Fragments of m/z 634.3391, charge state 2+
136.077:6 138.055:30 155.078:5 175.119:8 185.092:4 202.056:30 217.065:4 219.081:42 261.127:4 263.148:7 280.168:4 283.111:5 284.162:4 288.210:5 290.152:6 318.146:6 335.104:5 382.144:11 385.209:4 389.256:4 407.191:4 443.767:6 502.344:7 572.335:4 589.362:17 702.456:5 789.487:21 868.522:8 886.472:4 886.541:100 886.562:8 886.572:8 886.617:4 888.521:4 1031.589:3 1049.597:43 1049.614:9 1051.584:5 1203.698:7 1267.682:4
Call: AM[+15.9949]YPSISLTIR (very strong)
Mods: oxidation on M2
Formula: C56H94N14O17S
Monoisotopic mass: 1266.6642 Da
Error: -0.4 ppm
Explained intensity: 66%
Backbone bonds with an ion: 8 of 10
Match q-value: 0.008
Neutral mass: 1266.664 Da
Annotation:
136.077 6 Imm-Y
138.055 30 ?
155.078 5 ?
175.119 8 y1
185.092 4 internal PS
202.056 30 ?
217.065 4 ?
219.081 42 b2
261.127 4 internal YP
263.148 7 ?
280.168 4 ?
283.111 5 ?
284.162 4 ?
288.210 5 ?
290.152 6 ?
318.146 6 b3-CH4SO
335.104 5 ?
382.144 11 b3
385.209 4 internal PSIS
389.256 4 y3
407.191 4 ?
443.767 6 y8^2
502.344 7 y4
572.335 4 y5-NH3
589.362 17 y5
702.456 5 y6
789.487 21 y7
868.522 8 y8-H2O
886.472 4 ?
886.541 100 y8
886.562 8 ?
886.572 8 ?
886.617 4 ?
888.521 4 ?
1031.589 3 y9-H2O
1049.597 43 y9
1049.614 9 ?
1051.584 5 ?
1203.698 7 ?
1267.682 4 precursor

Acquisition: The sample was obtained from Schistosoma haematobium. Sample details: run type: fraction series; strain: Egyptian strain; extract: OFFGEL fraction, trypsin digest; fraction: 23. The peptides result from digestion with trypsin. MS/MS acquired on TripleTOF 5600.